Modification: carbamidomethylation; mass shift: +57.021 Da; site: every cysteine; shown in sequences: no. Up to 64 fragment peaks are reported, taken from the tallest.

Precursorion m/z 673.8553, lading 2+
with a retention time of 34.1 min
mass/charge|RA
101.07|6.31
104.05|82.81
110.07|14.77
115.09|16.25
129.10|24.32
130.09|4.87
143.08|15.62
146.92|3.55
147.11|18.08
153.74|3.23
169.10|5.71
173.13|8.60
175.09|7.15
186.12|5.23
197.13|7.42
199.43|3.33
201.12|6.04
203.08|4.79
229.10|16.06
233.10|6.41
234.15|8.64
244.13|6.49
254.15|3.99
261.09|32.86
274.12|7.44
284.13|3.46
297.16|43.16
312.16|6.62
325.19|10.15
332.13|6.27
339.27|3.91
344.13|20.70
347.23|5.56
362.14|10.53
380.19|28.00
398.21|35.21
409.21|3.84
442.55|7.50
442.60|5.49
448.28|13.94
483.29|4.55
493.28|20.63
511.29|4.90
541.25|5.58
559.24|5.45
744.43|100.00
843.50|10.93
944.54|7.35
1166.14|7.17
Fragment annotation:
ion	m/z
y1	147.11
y2	234.15
y3	347.23
y4	448.28
y7	744.43
y9	944.54
b2	143.08
b3	274.12
y1-H2O	129.10
y1-NH3	130.09
a2	115.09
int(PA)	169.10
int(TV-CO)	173.13
int(AM-CO)	175.09
int(VP)	197.13
int(TV)	201.12
int(AM)	203.08
int(ME-CO)	233.10
int(ME)	261.09
int(PAQ)	297.16
int(AME)	332.13
int(MET-H2O)	344.13
int(MET)	362.14
int(PAQT)	398.21
int(PAQTI)	511.29
Q immonium	101.07
M immonium	104.05
First choice: AAMETVPAQTISK
Confidence: 99%
Runners-up: none in contention
Chemical formula: C57H99N15O20S
Precursor mass error: +3.6 ppm
Share of listed intensity explained: 74%
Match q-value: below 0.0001
Protein: Uncharacterized protein (FUT82_00250, A0A0B7H3D7)
Neutral mass: 1345.696 Da

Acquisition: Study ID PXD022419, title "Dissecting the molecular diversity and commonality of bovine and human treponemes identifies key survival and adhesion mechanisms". Conditions of this sample: material: cell pellet. The peptides result from digestion with trypsin. MS instrument: Q Exactive.